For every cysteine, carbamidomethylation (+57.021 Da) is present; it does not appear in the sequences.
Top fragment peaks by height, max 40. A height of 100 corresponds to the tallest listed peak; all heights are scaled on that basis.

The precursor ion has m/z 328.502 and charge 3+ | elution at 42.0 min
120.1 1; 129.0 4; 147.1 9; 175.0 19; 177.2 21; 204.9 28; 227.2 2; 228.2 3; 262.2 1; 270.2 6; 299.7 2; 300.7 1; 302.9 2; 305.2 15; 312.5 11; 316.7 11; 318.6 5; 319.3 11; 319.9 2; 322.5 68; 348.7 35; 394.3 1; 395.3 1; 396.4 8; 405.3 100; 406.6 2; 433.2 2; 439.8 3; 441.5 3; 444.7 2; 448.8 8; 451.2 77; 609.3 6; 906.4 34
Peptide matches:
1. SSLSPAEHR	99%
Modifications: none
Formula: C40H66N14O15
Calculated mass: 982.4832 Da
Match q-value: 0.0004
Protein match: Spider silk-constituting element SpiCE-NMa4 (SpiCE-NMa4, A0A8X7BL84)
Protein positions: 111-119
Organism: Trichonephila clavipes
Precursor neutral mass: 982.484 Da
Stretches of unproven order: S2-L3, P5-A6, H8-R9
Fragment ions: 147.1 a2 | 175.0 y1 or b2 | 270.2 b3-H2O | 305.2 y5++ | 312.5 y2 | 322.5 precursor-H2O+++ | 348.7 y6++ | 396.4 b8-H2O++ or y7-H2O++ | 405.3 y7++ or b8++ | 439.8 y8-H2O++ | 441.5 y3 | 448.8 y8++ | 609.3 y5

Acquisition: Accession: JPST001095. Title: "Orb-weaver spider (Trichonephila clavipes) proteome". The sample was prepared from Trichonephila clavipes. Experimental condition: material: dragline silk. Peptides were generated by digestion with trypsin. Source instrument: LTQ Orbitrap. Fragment masses are of low resolution, good to about 0.5 m/z.